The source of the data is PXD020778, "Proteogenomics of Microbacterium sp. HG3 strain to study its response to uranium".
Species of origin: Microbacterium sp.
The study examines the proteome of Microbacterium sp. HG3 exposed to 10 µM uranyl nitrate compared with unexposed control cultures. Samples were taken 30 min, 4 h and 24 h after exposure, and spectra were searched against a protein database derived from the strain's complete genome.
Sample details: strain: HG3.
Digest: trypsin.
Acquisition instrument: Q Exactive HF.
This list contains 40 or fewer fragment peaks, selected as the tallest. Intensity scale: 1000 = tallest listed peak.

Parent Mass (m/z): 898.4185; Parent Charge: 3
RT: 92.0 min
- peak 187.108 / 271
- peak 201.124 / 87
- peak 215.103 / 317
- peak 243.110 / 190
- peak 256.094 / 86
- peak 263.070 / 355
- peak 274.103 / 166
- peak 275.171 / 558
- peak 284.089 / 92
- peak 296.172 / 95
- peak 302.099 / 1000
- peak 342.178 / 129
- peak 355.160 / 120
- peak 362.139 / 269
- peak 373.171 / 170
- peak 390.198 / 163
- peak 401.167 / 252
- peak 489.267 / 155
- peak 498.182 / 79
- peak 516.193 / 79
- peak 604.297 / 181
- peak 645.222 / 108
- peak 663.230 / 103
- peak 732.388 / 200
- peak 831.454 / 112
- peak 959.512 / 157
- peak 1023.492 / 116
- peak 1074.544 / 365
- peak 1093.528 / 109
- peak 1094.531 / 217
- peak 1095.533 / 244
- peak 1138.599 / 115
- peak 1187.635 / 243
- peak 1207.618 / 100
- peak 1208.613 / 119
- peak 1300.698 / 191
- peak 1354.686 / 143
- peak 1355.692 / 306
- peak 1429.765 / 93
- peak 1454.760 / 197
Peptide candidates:
1. N(deam)GEVDM(ox)VETGSQELIDQVKDVDGAK 98%
Mods: deamidation on N1 and oxidation on M6
Elemental formula: C110H181N29O47S
Monoisotopic mass: 2692.2385 Da
Precursor error: -1.8 ppm
Bond coverage: 15 of 24
Order not fixed by the main ion series: N1-E3, V7-Q12, G23-K25
Marked peaks:
187.108: VD-CO internal
201.124: y2-NH3
215.103: VD internal
263.070: DM(ox) internal
274.103: a3
275.171: y3
284.089: b3-H2O
302.099: b3
362.139: VDM(ox) internal
373.171: y4-NH3
390.198: y4
401.167: b4
489.267: y5
498.182: b5-H2O
516.193: b5
604.297: y6
645.222: b6-H2O
663.230: b6
732.388: y7
831.454: y8
959.512: y9
1074.544: y10
1187.635: y11
1300.698: y12
1429.765: y13